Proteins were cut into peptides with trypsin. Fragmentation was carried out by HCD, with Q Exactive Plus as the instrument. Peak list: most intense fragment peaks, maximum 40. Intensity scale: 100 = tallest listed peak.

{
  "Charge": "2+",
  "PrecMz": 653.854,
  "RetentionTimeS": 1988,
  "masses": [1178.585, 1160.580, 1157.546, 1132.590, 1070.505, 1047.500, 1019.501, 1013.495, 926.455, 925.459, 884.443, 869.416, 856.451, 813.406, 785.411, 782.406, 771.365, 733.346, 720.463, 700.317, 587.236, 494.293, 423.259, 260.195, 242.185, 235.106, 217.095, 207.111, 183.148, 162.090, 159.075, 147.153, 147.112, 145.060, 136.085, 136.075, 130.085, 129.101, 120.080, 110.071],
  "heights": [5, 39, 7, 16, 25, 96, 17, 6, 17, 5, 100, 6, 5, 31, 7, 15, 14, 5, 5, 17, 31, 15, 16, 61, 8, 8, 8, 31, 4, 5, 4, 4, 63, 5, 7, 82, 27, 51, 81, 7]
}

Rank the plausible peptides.
GEREDLIAYLK [confident]

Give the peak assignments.
129.10,y1-18
130.09,y1-17
136.08,Y immonium
147.11,y1
159.08,a2
207.11,internal AY-28
235.11,internal AY
242.19,y2-18
260.20,y2
423.26,y3
494.29,y4
587.24,b5
700.32,b6
720.46,y6
785.41,a7
813.41,b7
856.45,a8
884.44,b8
1047.50,b9
1132.59,a10
1160.58,b10

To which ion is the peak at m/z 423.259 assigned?
m/z 423.259 corresponds to y3, i.e. the last 3 residues (YLK), charge 1+.

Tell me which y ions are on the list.
y1, y2, y3, y4 and y6.

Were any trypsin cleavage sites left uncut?
The count is 1, after R3.